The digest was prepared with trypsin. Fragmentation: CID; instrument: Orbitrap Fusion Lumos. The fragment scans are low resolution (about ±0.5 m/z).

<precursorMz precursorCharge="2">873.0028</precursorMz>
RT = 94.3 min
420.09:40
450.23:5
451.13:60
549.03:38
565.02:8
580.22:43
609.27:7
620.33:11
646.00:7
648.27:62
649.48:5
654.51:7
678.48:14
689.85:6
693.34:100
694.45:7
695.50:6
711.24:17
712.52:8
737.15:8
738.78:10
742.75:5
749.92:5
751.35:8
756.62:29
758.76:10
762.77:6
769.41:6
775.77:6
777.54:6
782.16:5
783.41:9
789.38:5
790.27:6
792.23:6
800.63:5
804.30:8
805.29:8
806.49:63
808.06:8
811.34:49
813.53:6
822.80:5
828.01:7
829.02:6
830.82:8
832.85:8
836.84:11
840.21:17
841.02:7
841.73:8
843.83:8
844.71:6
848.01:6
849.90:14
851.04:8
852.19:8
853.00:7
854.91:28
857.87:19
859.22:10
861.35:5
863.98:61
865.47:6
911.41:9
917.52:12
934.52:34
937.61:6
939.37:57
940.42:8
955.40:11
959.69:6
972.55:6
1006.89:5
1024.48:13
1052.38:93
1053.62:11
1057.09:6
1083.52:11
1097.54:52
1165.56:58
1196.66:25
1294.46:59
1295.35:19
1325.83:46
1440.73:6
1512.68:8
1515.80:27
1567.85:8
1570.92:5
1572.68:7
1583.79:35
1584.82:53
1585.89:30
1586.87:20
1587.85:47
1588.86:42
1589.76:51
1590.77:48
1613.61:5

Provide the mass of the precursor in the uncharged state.
Take the m/z, subtract 1.00728, multiply what remains by 2, and you get 1743.991 Da.

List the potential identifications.
[TMTpro]-DEVYQILEK[TMTpro]
Certainty: confident

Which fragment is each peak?
y3 (693.34) | b6 (1052.38) | y4 (806.49) | b3 (648.27) | precursor-18^2 (863.98) | y1 (451.13) | b8 (1294.46) | b7 (1165.56) | b5 (939.37) | y6 (1097.54) | b4 (811.34) | y8 (1325.83) | y2 (580.22) | b1 (420.09) | y6^2 or b2 (549.03) | y5 (934.52) | y7 (1196.66) | b8 iso1 (1295.35) | a6 (1024.48) | y5-17 (917.52) | a3 (620.33) | a5 (911.41) | b5 iso1 (940.42) | y3 iso1 (694.45) | y4-17 (789.38)

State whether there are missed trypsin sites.
No site was missed.

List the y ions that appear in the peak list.
y1, y2, y3, y4, y5, y6, y7 and y8.

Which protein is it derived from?
Kinesin-like protein KIF11 (KIF11, P52732), residues 208 to 216.